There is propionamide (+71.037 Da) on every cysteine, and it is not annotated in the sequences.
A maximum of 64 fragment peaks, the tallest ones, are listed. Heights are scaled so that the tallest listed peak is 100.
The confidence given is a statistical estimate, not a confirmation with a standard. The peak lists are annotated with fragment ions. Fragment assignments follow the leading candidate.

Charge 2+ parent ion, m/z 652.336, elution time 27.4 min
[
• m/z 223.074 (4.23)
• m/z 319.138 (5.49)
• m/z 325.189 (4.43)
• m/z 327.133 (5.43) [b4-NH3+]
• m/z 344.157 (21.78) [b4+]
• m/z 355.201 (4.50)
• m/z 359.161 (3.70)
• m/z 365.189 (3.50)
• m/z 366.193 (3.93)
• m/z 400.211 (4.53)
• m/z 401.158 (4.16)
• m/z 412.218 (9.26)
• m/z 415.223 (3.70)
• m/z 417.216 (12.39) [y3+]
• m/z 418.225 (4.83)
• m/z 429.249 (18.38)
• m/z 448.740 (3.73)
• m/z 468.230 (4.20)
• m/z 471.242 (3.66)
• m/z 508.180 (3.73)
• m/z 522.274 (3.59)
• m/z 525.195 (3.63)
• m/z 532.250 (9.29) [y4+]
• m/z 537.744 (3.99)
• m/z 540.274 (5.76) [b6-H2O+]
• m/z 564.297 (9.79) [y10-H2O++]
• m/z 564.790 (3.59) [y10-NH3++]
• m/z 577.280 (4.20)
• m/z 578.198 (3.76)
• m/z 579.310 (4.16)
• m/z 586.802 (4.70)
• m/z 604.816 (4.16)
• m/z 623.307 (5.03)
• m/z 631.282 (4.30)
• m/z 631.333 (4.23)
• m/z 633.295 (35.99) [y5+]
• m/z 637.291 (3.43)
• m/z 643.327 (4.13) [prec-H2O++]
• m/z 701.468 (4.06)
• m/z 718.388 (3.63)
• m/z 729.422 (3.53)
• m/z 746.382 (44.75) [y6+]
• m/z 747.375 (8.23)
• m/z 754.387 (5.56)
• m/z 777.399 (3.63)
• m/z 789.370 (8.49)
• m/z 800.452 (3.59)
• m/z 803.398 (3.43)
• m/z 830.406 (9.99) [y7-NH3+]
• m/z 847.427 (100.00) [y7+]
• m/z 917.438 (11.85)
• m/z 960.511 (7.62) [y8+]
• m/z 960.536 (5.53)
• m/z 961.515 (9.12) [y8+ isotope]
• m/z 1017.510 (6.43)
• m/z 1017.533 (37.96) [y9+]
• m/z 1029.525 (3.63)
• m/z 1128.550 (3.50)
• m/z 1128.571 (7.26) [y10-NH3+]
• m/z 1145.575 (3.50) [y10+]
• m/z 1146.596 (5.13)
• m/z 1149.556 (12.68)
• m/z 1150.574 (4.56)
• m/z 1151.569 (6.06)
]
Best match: SAQGITLTDNQR
Estimated probability: 99%
Modifications: none
Calculated mass: 1302.6528 Da
Backbone bonds with an ion: 8 of 11
Cleavage: one end was not made by the enzyme
Order not fixed by the main ion series: S1-A2, N10-R12

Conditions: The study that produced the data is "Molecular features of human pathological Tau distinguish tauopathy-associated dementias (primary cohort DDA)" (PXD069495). This sample is of Homo sapiens origin. Cleaved with trypsin. The spectra were recorded on timsTOF Pro.